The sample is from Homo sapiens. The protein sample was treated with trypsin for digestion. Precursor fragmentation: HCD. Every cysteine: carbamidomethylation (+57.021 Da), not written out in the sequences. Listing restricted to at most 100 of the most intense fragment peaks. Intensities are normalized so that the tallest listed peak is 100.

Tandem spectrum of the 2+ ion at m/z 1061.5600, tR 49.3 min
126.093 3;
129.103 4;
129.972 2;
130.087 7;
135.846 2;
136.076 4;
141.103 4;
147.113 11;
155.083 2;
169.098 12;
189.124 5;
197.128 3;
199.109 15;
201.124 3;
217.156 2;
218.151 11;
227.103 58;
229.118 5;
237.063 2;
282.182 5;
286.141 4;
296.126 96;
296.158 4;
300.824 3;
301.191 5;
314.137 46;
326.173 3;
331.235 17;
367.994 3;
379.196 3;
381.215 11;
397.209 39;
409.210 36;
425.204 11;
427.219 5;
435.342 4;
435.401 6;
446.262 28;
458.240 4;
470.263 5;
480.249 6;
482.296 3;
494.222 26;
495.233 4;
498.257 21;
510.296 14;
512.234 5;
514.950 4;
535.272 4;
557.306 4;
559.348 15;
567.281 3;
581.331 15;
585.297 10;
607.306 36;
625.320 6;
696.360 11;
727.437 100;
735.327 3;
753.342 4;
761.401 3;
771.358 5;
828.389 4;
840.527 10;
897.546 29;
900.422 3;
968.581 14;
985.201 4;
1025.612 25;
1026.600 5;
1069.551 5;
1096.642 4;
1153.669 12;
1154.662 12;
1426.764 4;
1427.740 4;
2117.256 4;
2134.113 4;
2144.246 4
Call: [Acetyl]-GVPESLASGEGAGAGLPALDLAK (prob. 99%)
Chemical formula: C92H152N24O33; Precursor mass error: +4.7 ppm; Matched intensity: 79%; Protein's organism: Homo sapiens; Neutral mass: 2121.105 Da
Peaks accounted for:
* 129.103 = y1-H2O
* 130.087 = y1-NH3
* 141.103 = internal-PA-CO
* 147.113 = y1
* 169.098 = internal-PA
* 197.128 = internal-VP
* 199.109 = b2
* 201.124 = y2-NH3
* 218.151 = y2
* 227.103 = internal-PE
* 229.118 = internal-LD
* 282.182 = internal-LPA
* 296.126 = internal-PES-H2O
* 296.158 = b3
* 314.137 = internal-PES
* 326.173 = internal-VPE
* 331.235 = y3
* 397.209 = a4
* 425.204 = b4
* 427.219 = internal-PESL
* 446.262 = y4
* 494.222 = b5-H2O
* 498.257 = internal-PESLA
* 510.296 = internal-PALDL
* 512.234 = b5
* 559.348 = y5
* 581.331 = internal-PALDLA
* 607.306 = b6-H2O
* 625.320 = b6
* 696.360 = b7
* 727.437 = y7
* 840.527 = y8
* 897.546 = y9
* 968.581 = y10
* 1025.612 = y11
* 1096.642 = y12
* 1153.669 = y13
* 1154.662 = y13 iso1
* 1426.764 = y16